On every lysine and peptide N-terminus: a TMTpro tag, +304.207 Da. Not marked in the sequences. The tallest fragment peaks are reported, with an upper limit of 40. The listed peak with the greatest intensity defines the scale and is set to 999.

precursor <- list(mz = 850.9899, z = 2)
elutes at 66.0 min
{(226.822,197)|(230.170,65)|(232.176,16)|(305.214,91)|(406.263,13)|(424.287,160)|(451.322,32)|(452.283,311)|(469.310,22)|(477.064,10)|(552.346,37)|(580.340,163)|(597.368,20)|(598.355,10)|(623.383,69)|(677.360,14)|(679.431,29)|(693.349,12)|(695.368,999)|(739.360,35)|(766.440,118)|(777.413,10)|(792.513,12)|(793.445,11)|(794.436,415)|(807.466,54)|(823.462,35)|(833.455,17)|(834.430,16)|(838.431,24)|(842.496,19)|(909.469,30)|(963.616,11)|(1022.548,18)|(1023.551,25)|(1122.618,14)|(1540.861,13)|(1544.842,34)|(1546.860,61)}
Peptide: TSMDVAIVEK [80%]; or QFVDDLVEK [10%]
Different peptides fit this precursor.
Neutral mass: 1699.965 Da
Fragment ions for the first candidate: tag ion 305.214 | b1 406.263 | y1 451.322 | y3 679.431 | b4 739.360 | y4 792.513 | b5 838.431 | b6 909.469 | b7 1022.548

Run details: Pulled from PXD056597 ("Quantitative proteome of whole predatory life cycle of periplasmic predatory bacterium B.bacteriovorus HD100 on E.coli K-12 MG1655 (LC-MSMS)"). Organism: Bdellovibrio bacteriovorus HD100. Recorded for this sample: strain: HD100 and K-12 MG1655; material: cell pellet; genotype: wild type; medium: Ca/HEPES buffer. Proteins were proteolysed with trypsin. Note that the instrument was Orbitrap Fusion Lumos.